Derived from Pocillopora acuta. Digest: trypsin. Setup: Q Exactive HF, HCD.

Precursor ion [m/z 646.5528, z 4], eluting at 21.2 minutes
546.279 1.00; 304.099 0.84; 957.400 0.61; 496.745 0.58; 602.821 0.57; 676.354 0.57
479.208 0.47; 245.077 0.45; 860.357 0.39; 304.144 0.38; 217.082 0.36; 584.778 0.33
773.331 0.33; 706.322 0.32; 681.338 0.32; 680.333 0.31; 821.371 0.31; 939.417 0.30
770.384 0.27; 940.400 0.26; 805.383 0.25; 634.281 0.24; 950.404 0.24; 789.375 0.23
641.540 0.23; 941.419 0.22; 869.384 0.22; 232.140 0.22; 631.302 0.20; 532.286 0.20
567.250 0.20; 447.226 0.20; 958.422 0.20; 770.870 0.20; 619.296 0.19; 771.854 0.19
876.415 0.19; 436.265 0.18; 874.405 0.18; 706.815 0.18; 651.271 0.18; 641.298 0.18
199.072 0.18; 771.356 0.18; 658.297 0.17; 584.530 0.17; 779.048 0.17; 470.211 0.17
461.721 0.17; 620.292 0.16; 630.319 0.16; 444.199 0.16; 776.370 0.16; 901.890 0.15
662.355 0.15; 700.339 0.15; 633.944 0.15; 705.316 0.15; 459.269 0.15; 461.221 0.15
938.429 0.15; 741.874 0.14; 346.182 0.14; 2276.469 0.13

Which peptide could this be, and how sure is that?
LNQHHPGHAVIFMGSPSDVDHC(cam)K (confident)

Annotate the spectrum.
444.199 (y3), 658.297 (y5), 773.331 (y6), 860.357 (y7), 957.400 (y8), 479.208 (y8(2+)), 630.319 (b5), 461.221 (b8(2+)), 496.745 (b9(2+)), 546.279 (b10(2+)), 602.821 (b11(2+)), 676.354 (b12(2+)), 741.874 (b13(2+)), 770.384 (b14(2+)), 805.383 (b15-17(2+)), 651.271 (internal PSDVDH), 461.721 (b8(2+) isotope)

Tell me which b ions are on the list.
b5, b8, b9, b10, b11, b12, b13 and b14.